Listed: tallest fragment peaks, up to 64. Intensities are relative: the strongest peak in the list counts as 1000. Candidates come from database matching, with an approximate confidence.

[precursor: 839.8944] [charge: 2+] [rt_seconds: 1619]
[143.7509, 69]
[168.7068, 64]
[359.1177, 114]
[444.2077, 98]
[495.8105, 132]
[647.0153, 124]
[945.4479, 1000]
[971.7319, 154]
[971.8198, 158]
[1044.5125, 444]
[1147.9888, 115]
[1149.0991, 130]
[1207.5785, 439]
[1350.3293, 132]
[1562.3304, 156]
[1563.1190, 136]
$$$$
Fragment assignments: 359.1177 -> b4, 945.4479 -> y8, 1044.5125 -> y9, 1207.5785 -> y10
Best match: ADGDIYVGNWVQGER, fairly high, 90%
PTMs: none
Molecular formula: C73H107N21O25
Theoretical neutral mass: 1677.7747 Da
Mass error: -0.3 ppm
Matched intensity: 58%
Backbone bonds with an ion: 4 of 14
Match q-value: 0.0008

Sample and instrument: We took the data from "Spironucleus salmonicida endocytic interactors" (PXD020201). The sample derives from Spironucleus salmonicida. Recorded for this sample: extract: native anti-HA co-immunoprecipitation eluate. Proteins were proteolysed with trypsin. Instrument of acquisition: Orbitrap Fusion Lumos.